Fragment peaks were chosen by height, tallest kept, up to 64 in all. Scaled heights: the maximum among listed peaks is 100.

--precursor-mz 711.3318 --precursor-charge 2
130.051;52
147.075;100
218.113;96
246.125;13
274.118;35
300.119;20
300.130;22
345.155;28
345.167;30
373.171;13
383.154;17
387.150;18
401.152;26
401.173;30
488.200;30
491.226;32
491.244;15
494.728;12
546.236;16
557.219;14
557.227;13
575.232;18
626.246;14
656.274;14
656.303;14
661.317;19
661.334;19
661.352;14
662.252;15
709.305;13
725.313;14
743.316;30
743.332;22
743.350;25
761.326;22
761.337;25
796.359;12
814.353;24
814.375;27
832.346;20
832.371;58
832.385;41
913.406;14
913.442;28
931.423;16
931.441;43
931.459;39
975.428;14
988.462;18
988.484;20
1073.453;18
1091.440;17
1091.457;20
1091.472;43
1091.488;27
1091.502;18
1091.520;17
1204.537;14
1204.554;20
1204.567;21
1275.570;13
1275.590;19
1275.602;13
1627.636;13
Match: SPSDTSSVAVGCLAQ
ID confidence: 98%
Lower-ranked matches: n/a
Mods: none; Explained intensity: 47%; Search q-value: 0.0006; Neutral mass: 1420.649 Da; Order not shown by the fragments: S1-D4
Fragment annotation: 147.075 y1; 218.113 y2; 491.226 y5; 661.334 y7; 387.150 b4; 488.200 b5; 575.232 b6; 662.252 b7; 761.326 b8; 832.371 b9; 931.441 b10; 988.462 b11; 1091.472 b12; 1204.554 b13; 1275.590 b14; 130.051 y1-NH3; 557.219 b6-H2O; 743.316 b8-H2O; 814.353 b9-H2O; 913.442 b10-H2O; 1073.453 b12-H2O; 300.119 int. PSD

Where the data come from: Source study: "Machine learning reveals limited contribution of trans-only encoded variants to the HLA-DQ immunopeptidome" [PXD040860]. This sample is of Homo sapiens origin. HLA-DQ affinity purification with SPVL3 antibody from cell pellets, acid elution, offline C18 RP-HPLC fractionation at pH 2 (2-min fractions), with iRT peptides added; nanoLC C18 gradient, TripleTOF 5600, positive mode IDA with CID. Sample preparation did not include digestion with a protease. Run on TripleTOF 5600.